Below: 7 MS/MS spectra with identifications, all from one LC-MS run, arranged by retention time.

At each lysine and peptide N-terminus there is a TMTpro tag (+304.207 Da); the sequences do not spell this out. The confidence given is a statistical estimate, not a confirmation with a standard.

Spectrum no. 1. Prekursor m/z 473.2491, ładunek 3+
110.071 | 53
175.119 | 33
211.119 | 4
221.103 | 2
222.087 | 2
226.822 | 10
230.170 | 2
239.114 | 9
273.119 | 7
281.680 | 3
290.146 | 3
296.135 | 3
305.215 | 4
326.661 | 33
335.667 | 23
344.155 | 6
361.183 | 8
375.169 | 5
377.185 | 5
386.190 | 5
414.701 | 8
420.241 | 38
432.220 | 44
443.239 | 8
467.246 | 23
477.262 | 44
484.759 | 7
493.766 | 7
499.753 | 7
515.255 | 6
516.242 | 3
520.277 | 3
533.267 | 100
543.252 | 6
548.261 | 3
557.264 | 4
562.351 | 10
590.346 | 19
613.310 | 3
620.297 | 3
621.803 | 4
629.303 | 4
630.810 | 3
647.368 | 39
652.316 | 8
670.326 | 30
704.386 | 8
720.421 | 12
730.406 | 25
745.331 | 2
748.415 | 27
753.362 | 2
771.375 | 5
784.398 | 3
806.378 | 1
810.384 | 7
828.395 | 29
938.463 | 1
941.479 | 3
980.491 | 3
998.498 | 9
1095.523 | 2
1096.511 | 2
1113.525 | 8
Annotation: {"y1": 175.119, "y2": 290.146, "y3": 361.183, "y4": 432.220, "y5": 533.267, "y6": 670.326, "y6++": 335.667, "y7": 771.375, "y7++": 386.190, "y8": 828.395, "y8++": 414.701, "y9": 941.479, "y10": 998.498, "y10++": 499.753, "b1": 420.241, "b2": 477.262, "b3": 590.346, "b4": 647.368, "b5": 748.415, "b6++": 443.239, "b7++": 493.766, "y2-NH3": 273.119, "y3-NH3": 344.155, "y5-H2O": 515.255, "y5-NH3": 516.242, "y6-H2O": 652.316, "y6-H2O++": 326.661, "y7-H2O": 753.362, "y7-H2O++": 377.185, "y8-H2O": 810.384, "y10-H2O": 980.491, "b5-H2O": 730.406, "b7-H2O++": 484.759, "b8-H2O++": 520.277, "b10-H2O++": 613.310, "a3": 562.351, "a5": 720.421, "prec-H2O+++": 467.246, "internal TH-CO": 211.119, "internal TH-H2O": 221.103, "internal TH": 239.114, "internal GTH": 296.135, "imm. H": 110.071, "intact tag": 305.215}
Best candidate: DGIGTHTAADR
Reliability: 99%
Modifications: only the fixed ones; Mass error: -1.9 ppm; Organism: Bdellovibrio bacteriovorus

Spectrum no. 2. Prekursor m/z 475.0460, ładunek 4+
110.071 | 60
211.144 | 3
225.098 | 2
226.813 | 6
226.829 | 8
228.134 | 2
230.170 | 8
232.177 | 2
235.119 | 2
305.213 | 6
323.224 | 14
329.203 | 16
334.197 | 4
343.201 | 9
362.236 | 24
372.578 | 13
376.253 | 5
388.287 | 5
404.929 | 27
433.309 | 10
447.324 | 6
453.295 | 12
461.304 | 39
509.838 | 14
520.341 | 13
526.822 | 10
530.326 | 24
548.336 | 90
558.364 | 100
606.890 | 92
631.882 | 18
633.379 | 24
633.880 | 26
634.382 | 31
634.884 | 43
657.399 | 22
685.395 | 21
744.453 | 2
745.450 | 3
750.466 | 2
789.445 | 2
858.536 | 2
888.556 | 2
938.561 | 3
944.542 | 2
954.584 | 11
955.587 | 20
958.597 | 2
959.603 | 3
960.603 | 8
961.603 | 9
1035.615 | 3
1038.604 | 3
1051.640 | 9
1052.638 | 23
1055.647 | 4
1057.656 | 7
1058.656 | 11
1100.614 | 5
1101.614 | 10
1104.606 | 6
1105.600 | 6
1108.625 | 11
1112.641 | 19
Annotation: {"y5++": 453.295, "y6++": 509.838, "y7++": 558.364, "y7+++": 372.578, "y8++": 606.890, "y8+++": 404.929, "b1": 362.236, "b2": 461.304, "b3": 548.336, "b4": 685.395, "b4++": 343.201, "y5-NH3": 888.556, "b3-H2O": 530.326, "b4-H2O++": 334.197, "a2": 433.309, "a3": 520.341, "a4": 657.399, "internal PI": 211.144, "internal SH": 225.098, "internal IN": 228.134, "internal HP": 235.119, "imm. H": 110.071, "intact tag": 305.213}
Best candidate: GVSHPPINALKR
Reliability: 99%
Modifications: only the fixed ones; Mass error: -0.3 ppm; Organism: Bdellovibrio bacteriovorus

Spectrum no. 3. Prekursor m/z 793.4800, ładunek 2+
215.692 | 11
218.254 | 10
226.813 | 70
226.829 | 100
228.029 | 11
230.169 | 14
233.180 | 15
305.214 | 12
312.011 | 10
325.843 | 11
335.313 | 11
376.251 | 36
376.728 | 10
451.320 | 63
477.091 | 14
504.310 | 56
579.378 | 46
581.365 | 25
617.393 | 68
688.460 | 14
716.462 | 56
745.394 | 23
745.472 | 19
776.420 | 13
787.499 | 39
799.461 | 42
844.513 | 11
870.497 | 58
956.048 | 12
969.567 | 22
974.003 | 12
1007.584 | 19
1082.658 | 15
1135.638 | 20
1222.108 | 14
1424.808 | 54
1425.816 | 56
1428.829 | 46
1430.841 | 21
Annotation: {"y1": 451.320, "y2": 579.378, "y4": 799.461, "y5": 870.497, "y6": 969.567, "y7": 1082.658, "b1": 376.251, "b2": 504.310, "b3": 617.393, "b4": 716.462, "b5": 787.499, "b6": 844.513, "b7": 1007.584, "b8": 1135.638, "intact tag": 305.214}
Best candidate: AQLVAGYQK
Reliability: 99%
Modifications: only the fixed ones; Mass error: -1.9 ppm; Organism: Bdellovibrio bacteriovorus

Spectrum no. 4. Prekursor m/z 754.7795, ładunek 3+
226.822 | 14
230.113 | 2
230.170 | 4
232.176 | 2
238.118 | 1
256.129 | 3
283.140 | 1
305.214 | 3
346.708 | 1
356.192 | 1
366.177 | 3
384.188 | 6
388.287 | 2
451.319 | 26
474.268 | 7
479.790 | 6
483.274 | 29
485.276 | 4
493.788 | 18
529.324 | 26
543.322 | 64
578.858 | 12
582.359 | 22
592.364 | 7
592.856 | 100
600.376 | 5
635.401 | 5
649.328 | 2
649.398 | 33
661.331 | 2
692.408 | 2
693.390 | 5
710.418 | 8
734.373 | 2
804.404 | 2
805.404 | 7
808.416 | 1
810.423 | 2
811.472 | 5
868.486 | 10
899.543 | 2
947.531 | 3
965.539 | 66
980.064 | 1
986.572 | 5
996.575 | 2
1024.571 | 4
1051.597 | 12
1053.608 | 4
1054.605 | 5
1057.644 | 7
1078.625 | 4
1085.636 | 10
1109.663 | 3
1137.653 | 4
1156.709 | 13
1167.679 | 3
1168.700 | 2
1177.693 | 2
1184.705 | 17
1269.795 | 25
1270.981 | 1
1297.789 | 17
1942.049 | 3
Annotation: {"y1": 451.319, "y2": 582.359, "y3": 710.418, "y4": 811.472, "y5": 868.486, "y6": 965.539, "y6++": 483.274, "y7": 1078.625, "y8": 1177.693, "b6": 899.543, "b7": 986.572, "b7++": 493.788, "b8": 1085.636, "b8++": 543.322, "b9": 1184.705, "b9++": 592.856, "b10": 1297.789, "b10++": 649.398, "y3-H2O": 692.408, "y3-NH3": 693.390, "y6-H2O": 947.531, "y6-H2O++": 474.268, "b3-NH3": 600.376, "b7-NH3++": 485.276, "b9-NH3": 1167.679, "a8": 1057.644, "a9": 1156.709, "a10": 1269.795, "internal TQ": 230.113, "internal PGT-H2O": 238.118, "internal PGT": 256.129, "internal PAN": 283.140, "internal PGTQ": 384.188, "intact tag": 305.214}
Best candidate: GRVPANSVVIPGTQMK
Reliability: 99%
Modifications: only the fixed ones; Mass error: -0.4 ppm; Organism: Bdellovibrio bacteriovorus

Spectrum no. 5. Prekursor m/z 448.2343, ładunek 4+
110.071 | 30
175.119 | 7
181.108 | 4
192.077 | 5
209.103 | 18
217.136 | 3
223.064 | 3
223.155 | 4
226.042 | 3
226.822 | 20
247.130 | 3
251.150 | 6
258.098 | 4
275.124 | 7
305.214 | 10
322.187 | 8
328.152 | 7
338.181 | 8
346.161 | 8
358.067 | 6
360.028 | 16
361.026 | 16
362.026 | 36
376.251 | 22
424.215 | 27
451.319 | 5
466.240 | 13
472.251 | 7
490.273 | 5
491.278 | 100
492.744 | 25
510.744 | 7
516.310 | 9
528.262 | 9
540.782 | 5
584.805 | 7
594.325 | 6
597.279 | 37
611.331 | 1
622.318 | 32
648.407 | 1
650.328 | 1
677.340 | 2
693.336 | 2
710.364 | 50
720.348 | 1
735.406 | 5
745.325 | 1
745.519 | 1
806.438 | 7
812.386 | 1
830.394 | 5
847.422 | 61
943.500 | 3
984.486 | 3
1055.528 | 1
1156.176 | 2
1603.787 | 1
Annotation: {"y1": 175.119, "y2": 338.181, "y3": 466.240, "y4": 597.279, "y5": 710.364, "y6": 847.422, "y6++": 424.215, "y7": 984.486, "y7++": 492.744, "y8++": 528.262, "y9++": 584.805, "y10++": 650.328, "b1": 376.251, "b2": 491.278, "b3": 622.318, "b4": 735.406, "b5": 806.438, "b6": 943.500, "b6++": 472.251, "b7++": 540.782, "y5-NH3": 693.336, "y6-NH3": 830.394, "a3": 594.325, "internal AH-CO": 181.108, "internal AH": 209.103, "internal HL-CO": 223.155, "internal HH-CO": 247.130, "internal HL": 251.150, "internal HH": 275.124, "internal LAH": 322.187, "internal AHH": 346.161, "imm. H": 110.071, "intact tag": 305.214}
Best candidate: ADMLAHHLMQYR
Reliability: 99%
Modifications: only the fixed ones; Mass error: -0.4 ppm; Organism: Bdellovibrio bacteriovorus

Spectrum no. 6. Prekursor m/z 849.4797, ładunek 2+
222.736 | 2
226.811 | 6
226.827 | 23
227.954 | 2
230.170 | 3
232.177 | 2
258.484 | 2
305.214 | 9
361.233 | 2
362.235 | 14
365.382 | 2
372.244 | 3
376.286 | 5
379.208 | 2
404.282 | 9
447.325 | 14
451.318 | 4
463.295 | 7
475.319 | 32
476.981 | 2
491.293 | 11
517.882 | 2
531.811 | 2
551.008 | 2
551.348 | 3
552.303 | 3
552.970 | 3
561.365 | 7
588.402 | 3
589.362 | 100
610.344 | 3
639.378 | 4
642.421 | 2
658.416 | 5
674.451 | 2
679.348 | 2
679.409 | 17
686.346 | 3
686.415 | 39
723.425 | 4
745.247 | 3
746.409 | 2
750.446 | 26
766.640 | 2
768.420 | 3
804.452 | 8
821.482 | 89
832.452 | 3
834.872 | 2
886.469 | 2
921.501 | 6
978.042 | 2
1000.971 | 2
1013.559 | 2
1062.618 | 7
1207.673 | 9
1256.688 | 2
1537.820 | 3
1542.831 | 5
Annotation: {"y1": 451.318, "y3": 639.378, "y4": 768.420, "y9": 1207.673, "b1": 491.293, "b4": 746.409, "a1": 463.295, "intact tag": 305.214}
Best candidate: WPASAIEGMK
Reliability: 90%
Modifications: only the fixed ones; Mass error: -1.1 ppm; Organism: Bdellovibrio bacteriovorus

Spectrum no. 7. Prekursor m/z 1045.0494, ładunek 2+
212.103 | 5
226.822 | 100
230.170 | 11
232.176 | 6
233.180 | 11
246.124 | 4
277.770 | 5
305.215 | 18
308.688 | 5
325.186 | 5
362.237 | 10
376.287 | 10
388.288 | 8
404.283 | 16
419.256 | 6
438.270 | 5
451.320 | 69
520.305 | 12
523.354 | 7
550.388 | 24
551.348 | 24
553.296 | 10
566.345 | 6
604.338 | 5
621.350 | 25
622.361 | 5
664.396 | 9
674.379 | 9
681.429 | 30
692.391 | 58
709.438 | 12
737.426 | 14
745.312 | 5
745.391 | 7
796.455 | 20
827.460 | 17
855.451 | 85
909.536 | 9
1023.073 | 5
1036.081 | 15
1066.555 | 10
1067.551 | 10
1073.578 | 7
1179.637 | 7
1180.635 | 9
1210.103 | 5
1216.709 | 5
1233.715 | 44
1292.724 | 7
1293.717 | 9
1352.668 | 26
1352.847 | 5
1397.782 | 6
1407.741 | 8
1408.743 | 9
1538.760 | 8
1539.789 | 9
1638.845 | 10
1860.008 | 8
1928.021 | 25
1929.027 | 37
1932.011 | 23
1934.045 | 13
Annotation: {"y1": 451.320, "y2": 566.345, "y9": 1352.668, "y10": 1538.760, "b1": 404.283, "b2": 551.348, "b3": 737.426, "a1": 376.287, "a2": 523.354, "a3": 709.438, "intact tag": 305.215}
Best candidate: VFWPMSEDINDK
Reliability: 90%
Modifications: only the fixed ones; Mass error: -0.2 ppm; Organism: Bdellovibrio bacteriovorus
Further peaks fit a co-eluting peptide: GGTTAYPNLLDMVK (2+), giving b2 419.256, b3 520.305, y2 550.388, b4 621.350, y3 681.429, b5 692.391, y4 796.455, b6 855.451, y5 909.536, b8 1066.555, b9 1179.637, y8 1233.715, b10 1292.724, b11 1407.741

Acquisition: The material is from Bdellovibrio bacteriovorus HD100. Sample conditions: strain: HD100 and K-12 MG1655; material: cell pellet; genotype: wild type; medium: Ca/HEPES buffer. enzyme=trypsin. Instrument used: Orbitrap Fusion Lumos.